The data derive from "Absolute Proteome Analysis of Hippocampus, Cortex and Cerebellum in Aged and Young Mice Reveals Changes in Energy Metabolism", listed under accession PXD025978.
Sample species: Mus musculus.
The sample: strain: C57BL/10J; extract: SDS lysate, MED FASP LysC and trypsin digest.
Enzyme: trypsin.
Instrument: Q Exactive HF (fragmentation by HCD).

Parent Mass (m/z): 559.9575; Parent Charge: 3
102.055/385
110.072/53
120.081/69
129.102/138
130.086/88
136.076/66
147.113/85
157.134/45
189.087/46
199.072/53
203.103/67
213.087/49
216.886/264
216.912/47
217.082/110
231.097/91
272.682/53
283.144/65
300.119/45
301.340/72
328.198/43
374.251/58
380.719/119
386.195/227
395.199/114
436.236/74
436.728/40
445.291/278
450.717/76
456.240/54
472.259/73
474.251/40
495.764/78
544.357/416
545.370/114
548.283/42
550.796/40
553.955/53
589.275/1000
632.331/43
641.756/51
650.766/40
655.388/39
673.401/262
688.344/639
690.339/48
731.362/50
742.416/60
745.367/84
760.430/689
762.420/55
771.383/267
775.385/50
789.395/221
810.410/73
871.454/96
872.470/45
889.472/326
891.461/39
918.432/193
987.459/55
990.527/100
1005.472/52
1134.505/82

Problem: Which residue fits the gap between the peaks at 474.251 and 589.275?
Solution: The interval measures 115.024 and matches aspartate (D), residue mass 115.027.

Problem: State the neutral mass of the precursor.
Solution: 1676.851 Da. Working: subtract the proton mass 1.00728 from the m/z, then multiply by 3.

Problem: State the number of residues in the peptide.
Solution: Number of residues: 15.

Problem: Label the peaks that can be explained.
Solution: 147.113: y1, 374.251: y3, 445.291: y4, 544.357: y5, 272.682: y5(2+), 673.401: y6, 760.430: y7, 380.719: y7(2+), 889.472: y8, 990.527: y9, 495.764: y9(2+), 474.251: b4, 589.275: b5, 688.344: b6, 789.395: b7, 395.199: b7(2+), 918.432: b8, 1005.472: b9, 1134.505: b10, 129.102: y1-H2O, 130.086: y1-NH3, 655.388: y6-H2O, 328.198: y6-H2O(2+), 742.416: y7-H2O, 871.454: y8-H2O, 436.236: y8-H2O(2+), 436.728: y8-NH3(2+), 456.240: b4-H2O, 771.383: b7-H2O, 386.195: b7-H2O(2+), 450.717: b8-H2O(2+), 987.459: b9-H2O, 553.955: p-H2O(3+), 189.087: TD-CO internal, 199.072: TD-H2O internal, 203.103: TE-CO internal, 213.087: TE-H2O internal, 217.082: TD internal, 231.097: TE internal, 102.055: E immonium

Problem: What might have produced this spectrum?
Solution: RLCTDVTESEVARAK
Probability: 0.99

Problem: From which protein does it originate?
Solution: Mitochondrial-processing peptidase subunit beta (Pmpcb, Q9CXT8), residues 387 to 401.

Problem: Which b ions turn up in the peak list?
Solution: b4, b5, b6, b7, b8, b9 and b10.

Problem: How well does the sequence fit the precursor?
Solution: The calculated m/z comes out at 559.9578, for an error of -0.5 ppm.